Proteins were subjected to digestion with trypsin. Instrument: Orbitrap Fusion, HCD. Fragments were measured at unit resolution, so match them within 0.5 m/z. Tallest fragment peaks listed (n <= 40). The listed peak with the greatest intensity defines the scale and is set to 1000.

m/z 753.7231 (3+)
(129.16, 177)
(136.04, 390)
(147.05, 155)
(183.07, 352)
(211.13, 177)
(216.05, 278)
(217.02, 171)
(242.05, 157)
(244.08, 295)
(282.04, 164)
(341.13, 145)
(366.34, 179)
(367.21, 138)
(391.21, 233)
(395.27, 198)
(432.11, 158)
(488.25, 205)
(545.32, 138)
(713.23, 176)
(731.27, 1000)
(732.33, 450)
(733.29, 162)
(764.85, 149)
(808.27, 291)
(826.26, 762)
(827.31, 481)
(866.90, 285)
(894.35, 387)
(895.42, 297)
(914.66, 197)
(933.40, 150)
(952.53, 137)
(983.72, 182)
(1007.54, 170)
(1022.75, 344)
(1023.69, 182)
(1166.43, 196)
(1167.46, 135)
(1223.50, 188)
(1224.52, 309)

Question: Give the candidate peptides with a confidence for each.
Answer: SQTDPPSIPISELYPSGVFPK
Match probability: 0.99
Not ruled out: -

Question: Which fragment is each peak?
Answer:
m/z 136.04: imm. Y
m/z 147.05: y1
m/z 216.05: b2
m/z 244.08: y2
m/z 366.34: y7^2+
m/z 391.21: y3
m/z 432.11: b4
m/z 713.23: b7
m/z 731.27: y7
m/z 732.33: y7 isotope
m/z 764.85: b14^2+ or y14-18^2+
m/z 808.27: b8-18
m/z 826.26: b8
m/z 827.31: b8 isotope
m/z 894.35: y8
m/z 914.66: y17^2+
m/z 1007.54: y9
m/z 1022.75: y19^2+
m/z 1223.50: y11

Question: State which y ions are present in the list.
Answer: y1, y2, y3, y7, y8, y9, y11, y17 and y19.